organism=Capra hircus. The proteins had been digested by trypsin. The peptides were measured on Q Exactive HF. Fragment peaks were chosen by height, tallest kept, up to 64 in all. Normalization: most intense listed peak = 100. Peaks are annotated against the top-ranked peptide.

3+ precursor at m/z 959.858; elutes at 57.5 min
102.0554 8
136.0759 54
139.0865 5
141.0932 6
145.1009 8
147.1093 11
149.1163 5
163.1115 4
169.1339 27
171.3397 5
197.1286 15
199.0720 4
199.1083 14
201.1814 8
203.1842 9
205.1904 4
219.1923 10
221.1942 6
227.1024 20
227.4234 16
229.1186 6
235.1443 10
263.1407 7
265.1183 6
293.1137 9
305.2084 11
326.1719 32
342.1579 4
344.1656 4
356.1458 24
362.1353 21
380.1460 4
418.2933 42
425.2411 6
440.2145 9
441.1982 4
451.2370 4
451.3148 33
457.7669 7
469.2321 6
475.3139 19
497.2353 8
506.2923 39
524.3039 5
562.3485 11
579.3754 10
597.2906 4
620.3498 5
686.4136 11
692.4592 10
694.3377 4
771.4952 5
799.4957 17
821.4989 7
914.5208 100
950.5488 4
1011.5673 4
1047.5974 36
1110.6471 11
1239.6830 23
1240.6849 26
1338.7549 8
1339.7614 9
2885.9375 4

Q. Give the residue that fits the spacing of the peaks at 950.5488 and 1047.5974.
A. Gap of 97.0486 observed, consistent with residue mass 97.0528 for proline (P).

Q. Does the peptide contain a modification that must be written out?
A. Yep: an iTRAQ 8-plex tag on the N-terminus and an iTRAQ 8-plex tag on K21.

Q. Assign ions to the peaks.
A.
mz,ion
451.31,y(1) +K[iTRAQ8plex]
579.38,y(2) +Q
692.46,y(3) +L
821.50,y(4) +E
950.55,y(5) +E
1047.60,y(6) +P
524.30,y(6)++
418.29,b(1) +[iTRAQ8plex]-L
475.31,b(2) +G
686.41,b(5) +PGG
799.50,b(6) +L
914.52,b(7) +D
1011.57,b(8) +P
1110.65,b(9) +V
1239.68,b(10) +E
1338.75,b(11) +V
562.35,y(2)-NH3
169.13,internal PV-CO
197.13,internal PV
199.11,internal PE-CO
227.10,internal PE
229.12,internal LD
235.14,internal VY-CO
263.14,internal VY
265.12,internal YE-CO
293.11,internal YE
326.17,internal LDP
356.15,internal PEE
362.14,internal YES-H2O
380.15,internal YES
425.24,internal LDPV
440.21,internal PGGLD
441.20,internal DPVE
597.29,internal PEELQ
102.06,E immonium
136.08,Y immonium
1240.68,b(10) isotope
1339.76,b(11) isotope

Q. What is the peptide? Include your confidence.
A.
  [iTRAQ8plex]-LGPGGLDPVEVYESLPEELQK[iTRAQ8plex]: 99%